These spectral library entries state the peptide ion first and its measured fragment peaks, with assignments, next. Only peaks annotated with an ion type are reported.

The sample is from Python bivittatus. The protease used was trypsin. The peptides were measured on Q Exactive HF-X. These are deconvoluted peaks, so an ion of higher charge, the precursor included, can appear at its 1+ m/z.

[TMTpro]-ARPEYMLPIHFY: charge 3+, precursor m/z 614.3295
110.0718:100.0(imm(H)) 120.0811:23.9(imm(F)) 136.0759:4.8(imm(Y)) 182.0814:3.1(y(1)) 183.1495:4.2(int(LP-CO))
211.1444:1.2(int(LP)) 257.1398:5.6(int(HF-CO)) 266.6801:1.2(b(2) 2+) 285.1348:7.0(int(HF)) 305.2149:2.5(whole tag)
329.1497:6.5(y(2)) 348.2030:1.0(int(PIH)) 379.7272:1.9(b(4) 2+) 466.2088:4.1(y(3)) 515.3281:1.6(b(2)-NH3)
741.4212:1.2(b(4)-NH3) 904.4839:1.2(b(5)-NH3) 921.5109:4.3(b(5)) 1024.5570:8.1(a(6)) 1052.5516:21.5(b(6))
1137.6418:16.3(a(7)) 1165.6364:73.3(b(7)) 1262.6893:60.3(b(8)) 1347.7780:21.2(a(9)) 1375.7729:51.3(b(9))
Certainty: 0.99

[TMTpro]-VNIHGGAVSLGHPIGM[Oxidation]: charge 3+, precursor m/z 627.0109
110.0716:100.0(imm(H)) 159.0765:3.5(y(2)-CH4SO) 166.0533:2.6(y(1)) 167.0927:7.0(int(HG-CO)) 183.1492:19.5(int(PI-CO))
195.0877:4.1(int(HG)) 211.1441:8.9(int(PI)) 223.0748:11.9(y(2)) 235.1187:3.1(int(HP)) 252.1091:1.5(int(HGG))
268.1657:3.6(int(PIG)) 305.2144:7.1(whole tag) 308.1713:1.2(int(IHG)) 323.1468:1.2(int(HGGA)) 336.1583:1.9(y(3))
369.2132:7.0(y(4)-CH4SO) 376.2876:1.9(a(1)) 395.2035:3.3(int(SLGH)) 404.2827:8.1(b(1)) 433.2116:16.1(y(4))
518.3262:30.3(b(2)) 603.4151:12.2(a(3)) 631.4101:35.6(b(3)) 646.3766:2.7(b(11)-H2O 2+) 740.3694:1.1(y(7))
740.4722:6.7(a(4)) 763.4095:1.9(y(8)-CH4SO) 768.4686:13.9(b(4)) 825.4896:9.9(b(5)) 827.4073:2.2(y(8))
862.4778:1.4(y(9)-CH4SO) 882.5106:19.3(b(6)) 925.5534:6.3(a(7)) 953.5487:24.6(b(7)) 990.5305:1.0(y(11)-CH4SO)
1024.6227:5.1(a(8)) 1047.5582:5.0(y(12)-CH4SO) 1052.6161:14.6(b(8)) 1111.5570:3.3(y(12)) 1121.6385:13.8(b(9)-H2O)
1139.6493:9.6(b(9)) 1184.6168:1.1(y(13)-CH4SO) 1234.7211:5.9(b(10)-H2O) 1248.6093:1.0(y(13)) 1281.7512:1.3(a(11))
1309.7546:29.2(b(11)) 1418.8179:9.8(a(12)) 1446.8124:7.2(b(12)) 1543.8612:1.1(b(13))
Certainty: 0.99